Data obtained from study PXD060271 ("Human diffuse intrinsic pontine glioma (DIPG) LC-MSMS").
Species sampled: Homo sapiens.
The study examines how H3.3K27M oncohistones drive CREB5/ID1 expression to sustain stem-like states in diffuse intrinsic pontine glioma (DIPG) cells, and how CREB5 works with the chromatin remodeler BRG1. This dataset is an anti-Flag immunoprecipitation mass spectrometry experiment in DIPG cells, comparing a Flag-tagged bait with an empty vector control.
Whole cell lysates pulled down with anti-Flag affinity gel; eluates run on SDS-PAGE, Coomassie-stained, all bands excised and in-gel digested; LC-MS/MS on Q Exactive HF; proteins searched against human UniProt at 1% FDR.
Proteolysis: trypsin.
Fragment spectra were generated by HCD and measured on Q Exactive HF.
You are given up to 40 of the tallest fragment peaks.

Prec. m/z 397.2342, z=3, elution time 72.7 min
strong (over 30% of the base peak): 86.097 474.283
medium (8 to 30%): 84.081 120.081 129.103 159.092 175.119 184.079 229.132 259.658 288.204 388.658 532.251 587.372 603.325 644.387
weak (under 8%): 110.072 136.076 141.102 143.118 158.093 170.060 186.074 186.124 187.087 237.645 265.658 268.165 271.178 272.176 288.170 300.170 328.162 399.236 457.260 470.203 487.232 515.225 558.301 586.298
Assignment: [+57.0215]-VKNFGIWLR
P(correct): 70%
Alternatives: something else, probability 30%
Peak annotations:
84.08 K-NH3 immonium
86.10 L/I immonium
120.08 F immonium
129.10 a_1
158.09 y_1-NH3
159.09 W immonium
175.12 y_1
229.13 y_3-NH3 2+
237.65 y_3 2+
268.17 b_2-NH3
271.18 y_2-NH3
272.18 internal IW-CO
288.20 y_2
300.17 internal IW
399.24 b_3
457.26 y_3-NH3
474.28 y_3
586.30 b_5-NH3
587.37 y_4
603.33 b_5
644.39 y_5